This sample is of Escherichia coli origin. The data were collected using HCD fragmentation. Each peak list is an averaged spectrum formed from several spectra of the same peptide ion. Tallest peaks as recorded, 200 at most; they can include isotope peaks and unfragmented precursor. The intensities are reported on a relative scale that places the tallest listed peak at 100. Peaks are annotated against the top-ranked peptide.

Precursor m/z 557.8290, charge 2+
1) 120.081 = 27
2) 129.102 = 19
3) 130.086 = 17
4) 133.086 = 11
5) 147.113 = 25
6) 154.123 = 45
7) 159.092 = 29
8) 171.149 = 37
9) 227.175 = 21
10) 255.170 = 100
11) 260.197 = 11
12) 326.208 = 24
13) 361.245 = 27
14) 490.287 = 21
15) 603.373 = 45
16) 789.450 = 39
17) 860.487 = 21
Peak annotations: 147.113 -> y1 +K; 260.197 -> y2 +L; 361.245 -> y3 +T; 490.287 -> y4 +E; 603.373 -> y5 +L; 789.450 -> y6 +W; 860.487 -> y7 +A; 255.170 -> b2 +(fo)-LL; 326.208 -> b3 +A; 129.102 -> y1-H2O; 130.086 -> y1-NH3; 227.175 -> a2; 159.092 -> immonium W
Leading candidate: (fo)-LLAWLETLK
Certainty: very high, 99%
Formula: C54H87N11O14 | Intensity explained: 77% | Cleavages seen: 7 of 8 | Protein: Bifunctional aldehyde-alcohol dehydrogenase AdhE (adhE, P0A9Q7) | Residues: 798-806 | Order not fixed by the main ion series: L1-L2